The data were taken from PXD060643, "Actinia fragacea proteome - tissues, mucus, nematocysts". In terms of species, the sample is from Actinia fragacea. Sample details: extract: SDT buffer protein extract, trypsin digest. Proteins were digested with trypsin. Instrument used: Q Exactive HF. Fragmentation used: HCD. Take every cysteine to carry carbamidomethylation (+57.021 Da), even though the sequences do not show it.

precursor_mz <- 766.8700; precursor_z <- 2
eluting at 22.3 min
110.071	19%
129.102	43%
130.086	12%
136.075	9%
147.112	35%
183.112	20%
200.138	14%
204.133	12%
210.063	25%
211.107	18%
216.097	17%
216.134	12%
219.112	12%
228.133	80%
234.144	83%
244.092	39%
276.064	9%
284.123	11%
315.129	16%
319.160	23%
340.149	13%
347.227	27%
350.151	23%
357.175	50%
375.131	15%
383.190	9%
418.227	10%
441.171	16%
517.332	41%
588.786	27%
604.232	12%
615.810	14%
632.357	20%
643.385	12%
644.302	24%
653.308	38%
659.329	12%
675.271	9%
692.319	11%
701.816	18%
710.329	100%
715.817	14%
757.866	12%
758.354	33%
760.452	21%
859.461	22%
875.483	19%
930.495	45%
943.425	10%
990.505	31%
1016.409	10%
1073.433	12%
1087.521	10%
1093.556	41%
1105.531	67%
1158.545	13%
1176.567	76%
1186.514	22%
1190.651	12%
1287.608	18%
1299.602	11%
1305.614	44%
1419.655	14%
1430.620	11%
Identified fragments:
mz,ion
147.11,y1 +K
234.14,y2 +S
347.23,y3 +L
517.33,y5 +GL
632.36,y6 +D
760.45,y7 +K
875.48,y8 +D
990.51,y9 +D
1105.53,y10 +D
1176.57,y11 +A
588.79,y11++
1305.61,y12 +E
653.31,y12++
1419.66,y13 +N
710.33,y13++
228.13,b2 +IN
357.18,b3 +E
1016.41,b9
1073.43,b10 +G
1186.51,b11 +L
1299.60,b12 +L
129.10,y1-H2O
130.09,y1-NH3
216.13,y2-H2O
1087.52,y10-H2O
1287.61,y12-H2O
644.30,y12-H2O++
701.82,y13-NH3++
211.11,b2-NH3
340.15,b3-NH3
200.14,a2
757.87,precursor-H2O++
758.35,precursor-NH3++
216.10,NE-CO internal
244.09,NE internal
315.13,NEA internal
Proposed peptide: INEADDDKDGLLSK [99%]
Modifications: none
Formula: C63H105N17O27
Calculated monoisotopic mass: 1531.7366 Da
Precursor mass error: -7.3 ppm
Cleavages seen: 13 of 13
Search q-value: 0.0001
Precursor neutral mass: 1531.725 Da
Cleavage: one end was not made by the enzyme
Residues whose order the peaks leave open: none